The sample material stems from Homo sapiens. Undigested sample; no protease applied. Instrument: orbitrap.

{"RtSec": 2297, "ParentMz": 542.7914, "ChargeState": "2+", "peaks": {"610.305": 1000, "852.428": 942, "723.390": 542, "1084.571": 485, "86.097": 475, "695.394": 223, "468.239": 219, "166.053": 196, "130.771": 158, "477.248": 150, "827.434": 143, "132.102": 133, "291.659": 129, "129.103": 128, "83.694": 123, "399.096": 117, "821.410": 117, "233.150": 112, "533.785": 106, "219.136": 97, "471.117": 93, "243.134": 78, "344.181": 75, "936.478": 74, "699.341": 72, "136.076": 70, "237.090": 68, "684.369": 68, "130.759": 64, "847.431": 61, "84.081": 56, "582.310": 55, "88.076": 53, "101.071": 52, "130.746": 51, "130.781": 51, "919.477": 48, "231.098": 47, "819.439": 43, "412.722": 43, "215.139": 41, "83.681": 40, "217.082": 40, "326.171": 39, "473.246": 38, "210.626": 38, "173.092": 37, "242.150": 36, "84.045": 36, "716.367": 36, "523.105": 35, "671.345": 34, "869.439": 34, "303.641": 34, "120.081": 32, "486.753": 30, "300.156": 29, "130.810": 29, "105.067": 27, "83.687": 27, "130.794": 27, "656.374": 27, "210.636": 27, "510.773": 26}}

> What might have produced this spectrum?
TRTNHIETL, almost certain, 99%

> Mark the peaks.
imm(E-H2O) 84.045, imm(L/I) 86.097, y1 132.102, y2-H2O 215.139, int. ET 231.098, y2 233.150, int. IE 243.134, y3-H2O 344.181, b8-H2O++ 468.239, b4 473.246, b8++ 477.248, p-H2O++ 533.785, a5 582.310, b5 610.305, a6 695.394, b6 723.390, y7 827.434, b7 852.428, p 1084.571

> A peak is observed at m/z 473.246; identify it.
Ion: b4. m/z: 473.246. Corresponds to the first 4 residues (TRTN), charge 1+.